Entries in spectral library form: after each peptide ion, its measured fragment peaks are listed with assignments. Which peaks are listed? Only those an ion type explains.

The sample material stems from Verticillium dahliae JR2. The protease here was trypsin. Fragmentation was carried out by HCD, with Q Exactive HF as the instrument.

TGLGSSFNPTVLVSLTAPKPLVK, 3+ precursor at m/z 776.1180
- 1053.6691 (100) (y10+)
- 681.4669 (80) (y6+)
- 853.5541 (69) (y8+)
- 1265.8247 (66) (y12+)
- 781.9997 (65) (y15++)
- 456.3192 (60) (y4+)
- 1152.7366 (49) (y11+)
- 752.5051 (46) (y7+)
- 1562.9900 (29) (y15+)
- 966.6392 (26) (y9+)
- 1061.5315 (26) (b11+)
- 280.1653 (22) (int PTV-H2O)
- 535.3596 (21) (int PKPLV)
- 228.1342 (18) (int GLG)
- 329.1822 (17) (b4+)
- 1043.5265 (17) (b11-H2O+)
- 411.2584 (16) (int PTVL)
- 298.1754 (15) (int PTV)
- 1364.8918 (14) (y13+)
Posterior probability: 0.99

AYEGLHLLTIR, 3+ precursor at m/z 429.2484
- 136.0758 (100) (Y immonium)
- 207.1130 (72) (a2+)
- 615.4194 (43) (y5+)
- 376.7429 (35) (y6++)
- 502.3350 (31) (y4+)
- 110.0717 (30) (H immonium)
- 517.3118 (23) (y9-H2O++)
- 175.1191 (21) (y1+)
- 752.4755 (17) (y6+)
- 461.7943 (15) (y8++)
- 526.3199 (13) (y9++)
- 389.2502 (13) (y3+)
- 251.1502 (10) (int LH)
- 235.1078 (10) (b2+)
- 308.1724 (9) (int GLH)
- 350.1348 (7) (int YEG)
- 607.8491 (7) (y10++)
- 437.2119 (7) (int EGLH)
- 223.1551 (6) (int LH-CO)
- 265.1181 (5) (int YE-CO)
- 187.0712 (3) (int EG)
- 922.5811 (3) (y8+)
- 293.1127 (3) (int YE)
- 288.2017 (2) (y2+)
- 433.2838 (2) (y7++)
- 299.2076 (2) (y5-H2O++)
- 158.0922 (2) (y1-NH3+)
Posterior probability: 0.99